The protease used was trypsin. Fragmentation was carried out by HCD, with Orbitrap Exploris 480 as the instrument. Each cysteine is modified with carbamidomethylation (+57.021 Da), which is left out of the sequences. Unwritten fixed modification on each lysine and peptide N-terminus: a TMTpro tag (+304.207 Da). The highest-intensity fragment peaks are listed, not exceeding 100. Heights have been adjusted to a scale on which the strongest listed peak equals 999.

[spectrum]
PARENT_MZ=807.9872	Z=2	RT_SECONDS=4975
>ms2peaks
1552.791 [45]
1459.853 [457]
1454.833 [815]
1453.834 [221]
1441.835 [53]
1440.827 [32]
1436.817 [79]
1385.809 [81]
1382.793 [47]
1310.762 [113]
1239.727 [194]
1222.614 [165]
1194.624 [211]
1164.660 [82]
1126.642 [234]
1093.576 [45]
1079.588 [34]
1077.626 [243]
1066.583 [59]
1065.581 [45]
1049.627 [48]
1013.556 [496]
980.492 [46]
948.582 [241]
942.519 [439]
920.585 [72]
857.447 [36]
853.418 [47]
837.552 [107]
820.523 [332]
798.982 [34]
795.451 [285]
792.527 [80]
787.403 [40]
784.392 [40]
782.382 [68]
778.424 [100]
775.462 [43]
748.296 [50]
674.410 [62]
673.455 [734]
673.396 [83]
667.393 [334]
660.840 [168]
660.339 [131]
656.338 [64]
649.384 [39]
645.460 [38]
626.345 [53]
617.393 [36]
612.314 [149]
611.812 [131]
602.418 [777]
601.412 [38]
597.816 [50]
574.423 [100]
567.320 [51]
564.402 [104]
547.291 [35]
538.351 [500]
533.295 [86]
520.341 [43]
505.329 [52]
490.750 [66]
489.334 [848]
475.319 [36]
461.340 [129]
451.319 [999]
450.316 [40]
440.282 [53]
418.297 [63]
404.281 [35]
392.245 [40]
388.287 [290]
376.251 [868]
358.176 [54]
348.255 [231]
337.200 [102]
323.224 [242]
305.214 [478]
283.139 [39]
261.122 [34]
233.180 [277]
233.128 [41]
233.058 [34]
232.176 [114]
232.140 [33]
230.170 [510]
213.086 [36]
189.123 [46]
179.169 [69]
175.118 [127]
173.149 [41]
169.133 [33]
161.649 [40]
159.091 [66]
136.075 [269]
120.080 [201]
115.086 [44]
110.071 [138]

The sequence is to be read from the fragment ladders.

Precursor record: m/z 807.9872 | charge 2+ | neutral mass 1613.960 Da.

y ions read from the C-terminal end; the starting point is water plus a proton (19.018):
y1 451.319: +432.301 = K(+304.21)
y2 538.351: +87.032 = S
y3 667.393: +129.042 = E
y4 795.451: +128.058 = Q
y5 942.519: +147.068 = F
y6 1013.556: +71.037 = A
y7 1126.642: +113.086 = L/I
y8 1239.727: +113.085 = L/I
Last y ion to MH+: 375.24 = A with the terminal +304.21

b series, N-terminal end first, starting from the mass of a proton (1.007):
b1 376.251: +375.244 = A with the terminal +304.21
b2 489.334: +113.083 = L/I
b3 602.418: +113.084 = L/I
b4 673.455: +71.037 = A
b5 820.523: +147.068 = F
b6 948.582: +128.059 = Q
b7 1077.626: +129.044 = E
b8 1164.660: +87.034 = S
Delta (MH+ - H2O - last b): 432.30 = K(+304.21)

The matched peptide is ALLAFQESK, calculated mass 1613.964 Da. The ladders do not distinguish L from I.

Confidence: firm, 99%
Identified fragments: 120.080 -> F immonium | 305.214 -> whole tag | 348.255 -> a1 | 376.251 -> b1 | 451.319 -> y1 | 461.340 -> a2 | 489.334 -> b2 | 520.341 -> y2-H2O | 538.351 -> y2 | 574.423 -> a3 | 602.418 -> b3 | 645.460 -> a4 | 649.384 -> y3-H2O | 667.393 -> y3 | 673.455 -> b4 | 778.424 -> y4-NH3 | 792.527 -> a5 | 795.451 -> y4 | 798.982 -> prec-H2O 2+ | 820.523 -> b5 | 920.585 -> a6 | 942.519 -> y5 | 948.582 -> b6 | 1013.556 -> y6 | 1049.627 -> a7 | 1077.626 -> b7 | 1126.642 -> y7 | 1164.660 -> b8 | 1239.727 -> y8